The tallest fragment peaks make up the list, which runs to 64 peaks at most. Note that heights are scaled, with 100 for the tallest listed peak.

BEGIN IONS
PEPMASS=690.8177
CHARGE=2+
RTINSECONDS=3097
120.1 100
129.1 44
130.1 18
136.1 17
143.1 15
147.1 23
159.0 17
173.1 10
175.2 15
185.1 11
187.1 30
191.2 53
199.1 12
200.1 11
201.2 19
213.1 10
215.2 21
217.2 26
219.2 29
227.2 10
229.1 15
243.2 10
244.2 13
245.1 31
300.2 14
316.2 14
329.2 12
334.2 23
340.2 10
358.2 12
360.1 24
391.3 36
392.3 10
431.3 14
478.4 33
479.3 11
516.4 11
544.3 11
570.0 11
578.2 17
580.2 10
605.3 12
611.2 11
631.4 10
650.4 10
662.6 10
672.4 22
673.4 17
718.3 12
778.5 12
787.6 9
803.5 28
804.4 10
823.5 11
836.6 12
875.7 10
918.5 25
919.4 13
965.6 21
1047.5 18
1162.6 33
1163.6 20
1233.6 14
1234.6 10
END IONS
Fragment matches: y(1) +K (147.1), y(3) +PF (391.3), y(4) +S (478.4), y(7) +IPD (803.5), y(8) +D (918.5), y(9) +E (1047.5), y(10) +D (1162.6), y(11) +A (1233.6), b(2) +FA (219.2), b(3) +D (334.2), b(5) +ED (578.2), y(1)-H2O (129.1), y(6)-H2O (672.4), b(2)-H2O (201.2), b(3)-H2O (316.2), a(2) (191.2), y(3)+i (392.3), y(4)+i (479.3), y(7)+i (804.4), y(8)+i (919.4), y(10)+i (1163.6)
Hits:
1. FADEDIPDSPFK - very strong
PTMs: none
Elemental formula: C63H89N13O22
Calculated monoisotopic mass: 1379.6245 Da
Share of listed intensity explained: 42%
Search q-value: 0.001
Residues the ladder does not order: I6-D8, P10-F11

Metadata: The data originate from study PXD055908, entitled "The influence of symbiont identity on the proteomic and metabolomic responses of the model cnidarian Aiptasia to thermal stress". The sample under study is from Exaiptasia diaphana. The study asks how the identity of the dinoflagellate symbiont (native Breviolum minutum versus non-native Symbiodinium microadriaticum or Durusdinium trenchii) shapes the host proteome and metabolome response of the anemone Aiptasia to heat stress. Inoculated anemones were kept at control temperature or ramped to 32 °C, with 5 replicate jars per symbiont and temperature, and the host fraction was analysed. Conditions of this sample: material: host tissue fraction (symbionts removed). The sample was digested using trypsin. Fragmentation: HCD; instrument: Orbitrap Fusion Lumos. Fragment m/z values are accurate only to about 0.5.